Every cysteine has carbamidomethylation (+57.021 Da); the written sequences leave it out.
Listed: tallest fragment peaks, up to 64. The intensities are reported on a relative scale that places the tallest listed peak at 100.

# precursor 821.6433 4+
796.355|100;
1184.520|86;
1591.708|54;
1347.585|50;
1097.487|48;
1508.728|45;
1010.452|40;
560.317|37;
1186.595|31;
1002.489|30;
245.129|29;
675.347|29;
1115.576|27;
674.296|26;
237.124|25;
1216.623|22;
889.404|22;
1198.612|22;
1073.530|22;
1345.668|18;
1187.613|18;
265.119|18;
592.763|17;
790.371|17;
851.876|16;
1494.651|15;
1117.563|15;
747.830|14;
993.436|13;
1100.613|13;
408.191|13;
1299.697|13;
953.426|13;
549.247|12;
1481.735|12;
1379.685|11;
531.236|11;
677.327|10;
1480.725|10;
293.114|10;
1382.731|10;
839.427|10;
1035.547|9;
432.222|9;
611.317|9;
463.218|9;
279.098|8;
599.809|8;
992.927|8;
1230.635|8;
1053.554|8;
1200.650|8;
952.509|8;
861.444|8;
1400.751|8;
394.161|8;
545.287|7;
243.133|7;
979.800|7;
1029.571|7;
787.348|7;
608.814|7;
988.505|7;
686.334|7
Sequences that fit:
* AIYDIERPDLITYEPFYSSGYDDKQER: 99%
Elemental formula: C148H215N35O50; Monoisotopic mass: 3282.5357 Da; Mass error: +2.6 ppm; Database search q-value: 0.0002; Precursor neutral mass: 3282.544 Da; Stretches of unproven order: A1-D4, I5-R7, P8-D9, Y13-E14, Q25-R27
Assigned peaks: 796.355 -> y13^2+, 1184.520 -> y10, 1591.708 -> y13, 1347.585 -> y11, 1097.487 -> y9, 1010.452 -> y8, 560.317 -> y4, 245.129 -> internal PF, 675.347 -> y5, 674.296 -> y11^2+, 237.124 -> internal TY-CO, 1073.530 -> b9, 265.119 -> internal TY, 592.763 -> y10^2+, 790.371 -> y6, 851.876 -> y14-H2O^2+, 1494.651 -> y12, 747.830 -> y12^2+, 993.436 -> y8-NH3, 408.191 -> internal PFY, 1299.697 -> b11, 953.426 -> y7, 549.247 -> y9^2+, 531.236 -> y13^3+, 293.114 -> internal YE, 1382.731 -> b12-H2O, 432.222 -> y3, 463.218 -> b4, 279.098 -> internal YD, 992.927 -> y16^2+, 861.444 -> b7, 1400.751 -> b12, 394.161 -> internal TYE, 243.133 -> internal IE, 787.348 -> y13-H2O^2+

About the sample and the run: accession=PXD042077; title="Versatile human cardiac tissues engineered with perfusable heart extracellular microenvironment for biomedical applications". The sample derives from Sus scrofa domesticus. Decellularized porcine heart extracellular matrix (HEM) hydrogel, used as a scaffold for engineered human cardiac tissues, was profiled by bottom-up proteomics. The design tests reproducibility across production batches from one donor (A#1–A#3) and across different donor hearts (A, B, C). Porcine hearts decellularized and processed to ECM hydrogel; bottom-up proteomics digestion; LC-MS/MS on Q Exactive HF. Recorded for this sample: material: decellularized heart extracellular matrix hydrogel. Proteins were proteolysed with trypsin. Fragment spectra were generated by HCD and measured on Q Exactive HF.